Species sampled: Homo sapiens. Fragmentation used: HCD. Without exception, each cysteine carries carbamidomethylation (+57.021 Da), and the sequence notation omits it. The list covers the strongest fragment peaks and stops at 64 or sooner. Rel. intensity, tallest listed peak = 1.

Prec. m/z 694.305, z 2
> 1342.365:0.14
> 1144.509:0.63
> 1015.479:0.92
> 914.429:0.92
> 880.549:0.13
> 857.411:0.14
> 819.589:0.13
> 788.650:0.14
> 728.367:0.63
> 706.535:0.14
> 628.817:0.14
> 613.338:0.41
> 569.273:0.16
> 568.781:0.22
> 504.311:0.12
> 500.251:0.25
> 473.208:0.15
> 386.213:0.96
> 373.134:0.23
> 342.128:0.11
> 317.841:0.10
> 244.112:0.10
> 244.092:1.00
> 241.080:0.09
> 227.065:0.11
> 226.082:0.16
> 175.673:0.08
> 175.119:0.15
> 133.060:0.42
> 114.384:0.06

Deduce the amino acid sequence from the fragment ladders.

The precursor is at m/z 694.305, its charge is 2+, and its neutral mass is 1386.595 Da.

Starting from water plus a proton (19.018), the y series reads from the C-terminus:
y1 175.119: +156.101 = R
y3 386.213: +211.094 = a gap (could be N + P, in either order)
y4 500.251: +114.038 = N
y5 613.338: +113.087 = L/I
y6 728.367: +115.029 = D
y7 857.411: +129.044 = E
y8 914.429: +57.018 = G
y9 1015.479: +101.050 = T
y10 1144.509: +129.030 = E
The last y ion falls 243.09 short of MH+, which corresponds to a gap (could be D + Q, or E + N, or G + W, in either order)

b fragments, read from the N-terminus, starting with one proton (1.007):
b2 244.092: +243.085 = a gap (could be D + Q, or E + N, or G + W, in either order)
b3 373.134: +129.042 = E

Together the steps give {243.085}ETGEDLN{211.094}R, with each open stretch written as its mass. Each L may be isoleucine.

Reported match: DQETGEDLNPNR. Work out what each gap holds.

DQ weighs 243.086, for the gap of 243.085.
PN weighs 211.096, for the gap of 211.094.
The whole peptide comes to 1386.601 Da, against 1386.595 measured.

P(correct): 99%
Interpreted peaks: 175.119 y1, 226.082 b2-H2O, 227.065 b2-NH3, 244.092 b2, 373.134 b3, 386.213 y3, 500.251 y4, 613.338 y5, 728.367 y6, 857.411 y7, 914.429 y8, 1015.479 y9, 1144.509 y10